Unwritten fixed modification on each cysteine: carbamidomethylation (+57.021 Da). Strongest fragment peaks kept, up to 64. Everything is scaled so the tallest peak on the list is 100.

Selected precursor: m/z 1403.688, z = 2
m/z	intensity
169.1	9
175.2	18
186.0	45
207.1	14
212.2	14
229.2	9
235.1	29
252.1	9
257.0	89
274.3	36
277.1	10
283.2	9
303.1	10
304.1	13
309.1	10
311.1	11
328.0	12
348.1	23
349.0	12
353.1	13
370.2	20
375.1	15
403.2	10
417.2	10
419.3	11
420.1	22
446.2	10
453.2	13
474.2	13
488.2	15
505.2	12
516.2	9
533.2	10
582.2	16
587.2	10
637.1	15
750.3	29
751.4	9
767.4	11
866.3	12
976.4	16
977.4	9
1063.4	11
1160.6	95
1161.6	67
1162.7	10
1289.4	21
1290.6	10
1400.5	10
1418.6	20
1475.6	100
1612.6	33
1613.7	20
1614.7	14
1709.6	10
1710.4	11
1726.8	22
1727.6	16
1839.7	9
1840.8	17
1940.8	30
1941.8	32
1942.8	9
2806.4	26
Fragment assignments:
y1 +R 175.2
y2 +V 274.3
y3 +E 403.2
y4 +A 474.2
y5 +Y 637.1
y6 +L 750.3
y8 +PE 976.4
y10 +PS 1160.6
y11 +E 1289.4
y12 +E 1418.6
y13 +G 1475.6
y14 +H 1612.6
y15 +N 1726.8
y16 +L 1839.7
y17 +T 1940.8
b2 +GQ 186.0
b3 +A 257.0
b4 +I 370.2
b5 +Y 533.2
b7 +AY 767.4
b8 +V 866.3
y12-18 1400.5
y15-17 1709.6
b2-17 169.1
b4-17 353.1
b5-17 516.2
b6-17 587.2
a5 505.2
y9 or b10-17 1063.4
y6 isotope 751.4
y8 isotope 977.4
y10 isotope 1161.6
y11 isotope 1290.6
y14 isotope 1613.7
y17 isotope 1941.8
Shortlist:
#1 GQAIYAYVTLNHGEEPSPELYAEVR, probability 99%
Mods: none
Elemental formula: C126H188N32O41
Calculated mass: 2805.3610 Da
Matched intensity: 69%
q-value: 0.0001
Protein: Acetyl-coenzyme A synthetase (acs, Q8X5T5)
Precursor neutral mass: 2805.361 Da

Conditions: The sample is from Escherichia coli. Sample details: material: cells. Protease: trypsin. Analysis was carried out on Orbitrap Fusion Lumos. Low-resolution MS/MS; allow 0.5 m/z on fragment masses.